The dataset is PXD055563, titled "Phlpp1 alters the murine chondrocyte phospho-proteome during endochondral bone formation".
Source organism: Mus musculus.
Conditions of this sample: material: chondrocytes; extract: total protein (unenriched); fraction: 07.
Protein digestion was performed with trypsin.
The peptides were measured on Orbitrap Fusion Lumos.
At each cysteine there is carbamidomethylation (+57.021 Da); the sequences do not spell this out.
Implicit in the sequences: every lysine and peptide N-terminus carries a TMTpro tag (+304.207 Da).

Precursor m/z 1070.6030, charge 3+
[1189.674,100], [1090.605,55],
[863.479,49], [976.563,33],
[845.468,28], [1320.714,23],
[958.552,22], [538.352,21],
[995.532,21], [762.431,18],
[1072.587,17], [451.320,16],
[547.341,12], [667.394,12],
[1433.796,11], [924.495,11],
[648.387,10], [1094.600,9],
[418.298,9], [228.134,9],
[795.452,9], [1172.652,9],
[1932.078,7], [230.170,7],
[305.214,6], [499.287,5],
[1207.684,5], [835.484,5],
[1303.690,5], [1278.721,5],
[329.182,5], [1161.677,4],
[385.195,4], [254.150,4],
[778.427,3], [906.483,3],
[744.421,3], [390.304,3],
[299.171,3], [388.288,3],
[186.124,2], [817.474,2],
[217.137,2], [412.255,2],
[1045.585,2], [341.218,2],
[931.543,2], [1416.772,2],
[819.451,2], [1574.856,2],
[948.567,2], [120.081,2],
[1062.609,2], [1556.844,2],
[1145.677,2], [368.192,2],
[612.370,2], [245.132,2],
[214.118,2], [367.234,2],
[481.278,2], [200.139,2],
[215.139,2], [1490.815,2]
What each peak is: 451.320 y1 | 538.352 y2 | 667.394 y3 | 795.452 y4 | 924.495 y5 | 995.532 y6 | 1094.600 y7 | 1207.684 y8 | 1278.721 y9 | 418.298 b1 | 547.341 b2 | 648.387 b3 | 762.431 b4 | 863.479 b5 | 976.563 b6 | 1090.605 b7 | 1189.674 b8 | 1320.714 b9 | 1433.796 b10 | 1490.815 b11 | 1932.078 b15 | 778.427 y4-17 | 906.483 y5-18 | 744.421 b4-18 | 845.468 b5-18 | 958.552 b6-18 | 1072.587 b7-18 | 1172.652 b8-17 | 1303.690 b9-17 | 1416.772 b10-17 | 390.304 a1 | 835.484 a5 | 948.567 a6 | 1062.609 a7 | 1161.677 a8 | 186.124 int(NV-28) | 200.139 int(LN-28) | 214.118 int(NV) | 215.139 int(TL) | 217.137 int(ML-28) | 228.134 int(LN) | 245.132 int(ML) | 299.171 int(NLA) | 329.182 int(NTL) | 341.218 int(LNL) | 412.255 int(LNLA) | 305.214 cleaved tag
Plausible peptides:
1. LETNTLNVMLGTLNLALVAEQESK 99%
Modified residues: only the fixed ones | Molecular formula: C128[13C]14H243N31[15N]4O45S | Theoretical neutral mass: 3208.7874 Da | Error: -0.1 ppm | Matched intensity: 92% | Backbone bonds with an ion: 20 of 23 | Protein match: E3 ubiquitin-protein ligase UBR4 (Ubr4, A2AN08) | Protein positions: 4525-4548 | Protein's organism: Mus musculus | Neutral mass: 3208.787 Da | Stretches of unproven order: T12-L15